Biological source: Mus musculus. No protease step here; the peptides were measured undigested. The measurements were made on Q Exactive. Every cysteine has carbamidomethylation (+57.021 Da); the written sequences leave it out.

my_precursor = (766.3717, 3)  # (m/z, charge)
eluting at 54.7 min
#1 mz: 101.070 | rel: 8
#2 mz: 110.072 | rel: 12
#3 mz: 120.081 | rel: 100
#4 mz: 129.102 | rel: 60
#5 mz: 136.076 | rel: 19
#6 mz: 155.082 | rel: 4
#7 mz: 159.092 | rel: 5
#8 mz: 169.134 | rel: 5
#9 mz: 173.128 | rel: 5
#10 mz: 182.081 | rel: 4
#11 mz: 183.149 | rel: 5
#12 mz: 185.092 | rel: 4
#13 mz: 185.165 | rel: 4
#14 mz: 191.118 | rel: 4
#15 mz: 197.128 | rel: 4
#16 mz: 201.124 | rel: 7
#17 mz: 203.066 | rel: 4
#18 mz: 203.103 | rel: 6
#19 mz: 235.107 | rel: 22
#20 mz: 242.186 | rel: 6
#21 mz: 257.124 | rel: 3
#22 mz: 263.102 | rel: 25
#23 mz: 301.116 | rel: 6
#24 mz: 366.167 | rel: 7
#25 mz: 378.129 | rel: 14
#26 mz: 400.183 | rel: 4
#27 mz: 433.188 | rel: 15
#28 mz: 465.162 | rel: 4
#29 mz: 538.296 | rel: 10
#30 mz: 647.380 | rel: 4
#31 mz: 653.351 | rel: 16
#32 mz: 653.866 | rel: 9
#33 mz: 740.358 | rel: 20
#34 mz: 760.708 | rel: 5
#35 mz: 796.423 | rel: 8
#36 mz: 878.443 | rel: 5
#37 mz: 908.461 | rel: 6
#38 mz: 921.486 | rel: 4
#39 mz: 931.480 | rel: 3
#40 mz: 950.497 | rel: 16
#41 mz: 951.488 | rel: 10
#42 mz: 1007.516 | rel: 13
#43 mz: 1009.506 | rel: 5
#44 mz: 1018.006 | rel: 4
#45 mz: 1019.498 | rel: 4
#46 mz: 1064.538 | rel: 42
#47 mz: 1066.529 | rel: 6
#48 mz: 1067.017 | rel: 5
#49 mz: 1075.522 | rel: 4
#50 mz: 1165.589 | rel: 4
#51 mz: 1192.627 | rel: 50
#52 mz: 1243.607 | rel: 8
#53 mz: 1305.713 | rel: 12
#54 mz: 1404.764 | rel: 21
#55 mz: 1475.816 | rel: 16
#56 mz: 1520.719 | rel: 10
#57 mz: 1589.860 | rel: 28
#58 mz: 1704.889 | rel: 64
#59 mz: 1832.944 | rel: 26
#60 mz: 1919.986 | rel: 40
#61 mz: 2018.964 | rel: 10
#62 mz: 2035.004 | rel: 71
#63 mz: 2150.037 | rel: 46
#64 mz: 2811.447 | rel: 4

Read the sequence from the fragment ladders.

Precursor at m/z 766.3717 and 3+, hence neutral mass 2296.093 Da.

y ladder from the C-terminus, baseline water + proton = 19.018:
y? 538.296: +519.278 = a gap of unknown composition
y? 740.358: +202.062 = a gap that fits A + M, or D + S (order open)
y? 950.497: +210.139 = a gap that fits L/I + P (order open)
y? 1007.516: +57.019 = G
y? 1064.538: +57.022 = G
y? 1192.627: +128.089 = K
y? 1305.713: +113.086 = L/I
y? 1404.764: +99.051 = V
y? 1475.816: +71.052 = A
y? 1589.860: +114.044 = N
y? 1704.889: +115.029 = D
y? 1832.944: +128.055 = Q
y? 1919.986: +87.042 = S
y? 2035.004: +115.018 = D
y? 2150.037: +115.033 = D
Step from the last y ion to MH+: 147.06 = F

The b series is read from the N-terminus and starts from a proton (1.007):
b2 263.102: +262.095 = a gap that fits D + F, or M + M (order open)
b3 378.129: +115.027 = D
b4 465.162: +87.033 = S

From these steps alone: FDDSQDNAVLKGG<gap 210.139><gap 202.062><gap 519.278>. L = Leu or Ile.

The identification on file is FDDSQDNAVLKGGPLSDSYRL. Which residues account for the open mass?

PL accounts for the 210.139 gap (calc. 210.137).
SD accounts for the 202.062 gap (calc. 202.059).
SYRL accounts for the 519.278 gap (calc. 519.281).
Peptide mass: 2296.097 Da (calculated).

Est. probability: 99%
Fragment annotation: [(120.08, "imm F"), (2035.00, "y19"), (1704.89, "y16"), (1192.63, "y11"), (2150.04, "y20"), (1064.54, "y10"), (1919.99, "y18"), (1589.86, "y15"), (1832.94, "y17"), (263.10, "b2"), (235.11, "a2"), (1404.76, "y13"), (740.36, "y6"), (136.08, "imm Y"), (1475.82, "y14"), (950.50, "y8"), (653.35, "y12++"), (378.13, "b3"), (1007.52, "y9"), (1305.71, "y12"), (538.30, "y4"), (951.49, "y18-H2O++"), (101.07, "imm Q"), (201.12, "int LS"), (908.46, "y17-NH3++"), (1066.53, "y20-H2O++"), (242.19, "int LK"), (301.12, "int DNA"), (173.13, "int LS-CO"), (1009.51, "y19-NH3++"), (1067.02, "y20-NH3++"), (1075.52, "y20++"), (465.16, "b4"), (1018.01, "y19++"), (400.18, "int DNAV"), (155.08, "int GP"), (203.07, "int DS")]